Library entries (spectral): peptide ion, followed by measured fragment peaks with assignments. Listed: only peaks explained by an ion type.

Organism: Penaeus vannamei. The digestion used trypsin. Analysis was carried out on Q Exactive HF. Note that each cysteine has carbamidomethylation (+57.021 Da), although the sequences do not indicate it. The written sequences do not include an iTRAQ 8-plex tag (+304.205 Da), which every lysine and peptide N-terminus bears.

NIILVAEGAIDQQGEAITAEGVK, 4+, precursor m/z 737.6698
102.055: 11% (immonium E), 173.092: 17% (internal TA), 187.071: 9% (internal EG), 201.087: 21% (internal AE), 244.093: 10% (internal DQ), 258.108: 32% (internal AEG)
305.211: 10% (intact tag), 357.177: 11% (internal IDQ), 372.151: 7% (internal DQQ), 419.252: 16% (b1), 451.316: 100% (y1), 532.337: 46% (b2)
550.386: 18% (y2), 607.406: 65% (y3), 645.422: 67% (b3), 718.436: 7% (y4-H2O), 758.506: 84% (b4), 807.488: 27% (y5)
857.575: 51% (b5), 908.535: 39% (y6), 928.612: 24% (b6), 1021.621: 11% (y7), 1057.648: 11% (b7), 1114.677: 10% (b8)
1185.714: 18% (b9), 1278.713: 9% (y10)
Match confidence: secure